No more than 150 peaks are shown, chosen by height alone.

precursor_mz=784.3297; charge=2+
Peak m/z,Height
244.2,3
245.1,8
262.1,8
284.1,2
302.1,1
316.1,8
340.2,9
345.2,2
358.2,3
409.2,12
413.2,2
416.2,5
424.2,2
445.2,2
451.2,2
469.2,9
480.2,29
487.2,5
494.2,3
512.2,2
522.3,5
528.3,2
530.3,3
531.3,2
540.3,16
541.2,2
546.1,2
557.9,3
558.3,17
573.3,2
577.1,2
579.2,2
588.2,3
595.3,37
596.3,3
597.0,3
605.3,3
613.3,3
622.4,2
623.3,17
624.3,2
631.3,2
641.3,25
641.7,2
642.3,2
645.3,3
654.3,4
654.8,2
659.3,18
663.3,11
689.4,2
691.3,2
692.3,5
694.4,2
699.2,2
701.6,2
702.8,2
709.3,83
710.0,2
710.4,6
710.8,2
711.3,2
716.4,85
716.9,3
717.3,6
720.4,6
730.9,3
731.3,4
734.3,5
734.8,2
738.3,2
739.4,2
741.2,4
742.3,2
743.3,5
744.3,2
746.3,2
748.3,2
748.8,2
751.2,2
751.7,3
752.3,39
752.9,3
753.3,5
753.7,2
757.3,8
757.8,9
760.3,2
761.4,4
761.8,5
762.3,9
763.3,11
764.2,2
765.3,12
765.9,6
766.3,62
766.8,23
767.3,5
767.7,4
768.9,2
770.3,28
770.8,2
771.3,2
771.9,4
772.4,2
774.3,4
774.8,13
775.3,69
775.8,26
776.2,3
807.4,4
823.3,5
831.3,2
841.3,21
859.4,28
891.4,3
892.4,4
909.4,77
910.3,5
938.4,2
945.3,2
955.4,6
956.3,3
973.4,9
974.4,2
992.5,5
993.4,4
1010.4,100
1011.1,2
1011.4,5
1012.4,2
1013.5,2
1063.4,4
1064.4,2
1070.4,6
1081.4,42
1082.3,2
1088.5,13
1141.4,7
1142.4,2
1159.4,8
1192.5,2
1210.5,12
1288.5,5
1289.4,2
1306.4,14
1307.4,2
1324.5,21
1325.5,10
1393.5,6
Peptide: ELDEATEANDAM[+15.9949]SR - 99%
PTMs: oxidation on M12 | Formula: C60H98N18O29S | Calculated mass: 1566.6468 Da | Mass error: -1.2 ppm | Matched intensity: 59% | Bonds covered: 11 of 13 | Order not shown by the fragments: E1-L2, E7-A8
Fragment annotation:
ion	m/z
y2-18	244.2
y2-17	245.1
y2	262.1
b3-18	340.2
b3	358.2
y3	409.2
b4-18	469.2
y4	480.2
b4	487.2
a5	530.3
b5-18	540.3
b5	558.3
y5	595.3
y5 iso1	596.3
b6-18	641.3
b6	659.3
y12(2+)	663.3
y6-17	692.3
y6	709.3
y7-18	762.3
y7-17	763.3
y7-17 iso1	764.2
b7-18	770.3
precursor-18(2+)	775.3
b8-18	841.3
b8	859.4
y8-18	891.4
y8-17	892.4
y8	909.4
y8 iso1	910.3
b9-18	955.4
b9	973.4
b9 iso1	974.4
y9-18	992.5
y9	1010.4
y10-18	1063.4
b10-18	1070.4
y10	1081.4
y10 iso1	1082.3
b10	1088.5
b11-18	1141.4
b11	1159.4
y11	1210.5
b12-18	1288.5
b12	1306.4
y12	1325.5
b13	1393.5

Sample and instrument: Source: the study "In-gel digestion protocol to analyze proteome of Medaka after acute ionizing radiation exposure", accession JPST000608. Adult wild-type Medaka were either sham-exposed or acutely exposed to 0.5 Gy of caesium-137 gamma radiation, then dissected 24 h later into carcasses, organs and intestines. Tissue proteomes were compared by SDS-PAGE lane fractionation, in-gel tryptic digestion and LC-MS/MS to find radiation-responsive proteins. The digestion used trypsin. Fragment masses are of low resolution, good to about 0.5 m/z.